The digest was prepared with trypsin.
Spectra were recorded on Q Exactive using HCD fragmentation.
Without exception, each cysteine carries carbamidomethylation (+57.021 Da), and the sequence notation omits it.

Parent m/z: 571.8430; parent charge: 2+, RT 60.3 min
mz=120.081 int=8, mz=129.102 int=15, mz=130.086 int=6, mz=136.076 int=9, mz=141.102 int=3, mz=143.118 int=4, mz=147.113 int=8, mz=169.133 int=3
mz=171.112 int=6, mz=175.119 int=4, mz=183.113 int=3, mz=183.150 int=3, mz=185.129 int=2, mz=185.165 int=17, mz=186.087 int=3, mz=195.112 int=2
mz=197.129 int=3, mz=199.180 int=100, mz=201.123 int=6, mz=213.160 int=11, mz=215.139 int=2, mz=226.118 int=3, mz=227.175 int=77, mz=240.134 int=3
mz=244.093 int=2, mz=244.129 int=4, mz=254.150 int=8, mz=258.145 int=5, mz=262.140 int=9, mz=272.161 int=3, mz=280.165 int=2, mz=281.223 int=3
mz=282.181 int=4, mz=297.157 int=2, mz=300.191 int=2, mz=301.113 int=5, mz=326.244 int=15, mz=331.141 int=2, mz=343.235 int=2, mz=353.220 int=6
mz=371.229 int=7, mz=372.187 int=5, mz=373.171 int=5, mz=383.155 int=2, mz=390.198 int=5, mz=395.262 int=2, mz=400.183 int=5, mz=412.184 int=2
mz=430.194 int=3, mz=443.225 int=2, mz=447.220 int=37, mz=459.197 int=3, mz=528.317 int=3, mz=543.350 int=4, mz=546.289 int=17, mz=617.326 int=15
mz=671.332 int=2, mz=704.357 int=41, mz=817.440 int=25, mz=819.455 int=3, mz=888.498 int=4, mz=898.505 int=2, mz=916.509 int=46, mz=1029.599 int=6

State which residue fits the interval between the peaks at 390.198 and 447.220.
Taking the difference yields 57.022, in agreement with glycine (G), residue mass 57.021.

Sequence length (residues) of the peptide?
Length: 11 residues.

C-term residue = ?
K, that is, lysine.

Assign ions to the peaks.
y1-H2O	129.10
y1-NH3	130.09
internal AV-CO	143.12
y1	147.11
internal AV	171.11
internal LS-H2O	183.11
internal IV-CO	185.17
internal GQ	186.09
a2	199.18
internal LS	201.12
internal IV	213.16
b2	227.18
internal SAV-H2O	240.13
internal QD	244.09
y2-H2O	244.13
internal LSA-H2O	254.15
internal SAV	258.15
y2	262.14
internal LSA	272.16
internal VLS-H2O	282.18
internal VLS	300.19
internal GQD	301.11
b3	326.24
internal VLSA	371.23
y3-H2O	372.19
y3-NH3	373.17
y3	390.20
internal VGQD	400.18
y4-NH3	430.19
y4	447.22
y5	546.29
y6	617.33
y7	704.36
y8	817.44
y9-H2O	898.51
y9	916.51
y10	1029.60

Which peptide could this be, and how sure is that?
IIVLSAVGQDK
Posterior probability: 0.99

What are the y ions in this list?
y1, y2, y3, y4, y5, y6, y7, y8, y9 and y10.

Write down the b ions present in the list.
b2 and b3.

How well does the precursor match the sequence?
The expected m/z is 571.8426, making the error +0.7 ppm.